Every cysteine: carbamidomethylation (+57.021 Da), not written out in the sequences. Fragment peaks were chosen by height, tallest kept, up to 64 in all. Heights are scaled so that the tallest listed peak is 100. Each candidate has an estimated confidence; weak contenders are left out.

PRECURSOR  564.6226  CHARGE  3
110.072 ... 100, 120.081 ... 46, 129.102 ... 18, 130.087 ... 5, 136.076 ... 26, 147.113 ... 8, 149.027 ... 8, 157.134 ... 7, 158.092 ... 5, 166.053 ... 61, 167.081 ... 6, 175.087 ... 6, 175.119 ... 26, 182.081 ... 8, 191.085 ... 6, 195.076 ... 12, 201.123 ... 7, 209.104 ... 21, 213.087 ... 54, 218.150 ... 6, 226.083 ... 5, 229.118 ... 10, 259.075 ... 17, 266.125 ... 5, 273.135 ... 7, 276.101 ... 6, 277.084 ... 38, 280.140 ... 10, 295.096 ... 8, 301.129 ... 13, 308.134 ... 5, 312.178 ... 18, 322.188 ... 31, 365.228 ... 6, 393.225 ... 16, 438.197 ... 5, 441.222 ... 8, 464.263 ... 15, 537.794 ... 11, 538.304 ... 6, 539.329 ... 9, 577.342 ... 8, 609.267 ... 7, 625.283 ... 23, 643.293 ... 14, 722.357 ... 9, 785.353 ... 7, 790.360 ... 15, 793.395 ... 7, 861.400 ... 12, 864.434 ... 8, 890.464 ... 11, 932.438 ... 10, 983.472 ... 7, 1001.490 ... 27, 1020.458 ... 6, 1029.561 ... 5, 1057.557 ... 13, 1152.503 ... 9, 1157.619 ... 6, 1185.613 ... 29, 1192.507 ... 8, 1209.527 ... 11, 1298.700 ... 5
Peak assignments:
166.053  y1
295.096  y2
322.188  b3
393.225  b4
464.263  b5
577.342  b6
1057.557  b11
1185.613  b12
1298.700  b13
277.084  y2-H2O
157.134  a2
365.228  a4
1029.561  a11
1157.619  a12
280.140  int(AHA)
110.072  H immonium
Assignment: LAHAALATGNHQIVEM(+15.99) [0.99]
PTMs: oxidation on M16 | Mass error: -0.1 ppm | Intensity explained: 38% | Bonds covered: 9 of 15 | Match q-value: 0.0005 | Observed mass: 1690.846 Da

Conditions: The study covers Spodoptera frugiperda and Trichoplusia ni. Sample conditions: strain: Sf21; material: cells; extract: tryptic peptides, high pH reversed-phase prefractionated; method: MaxQuant Andromeda peak list, HCD FTMS. The digesting enzyme was trypsin. Note that fragments of known charge are reported as if singly charged.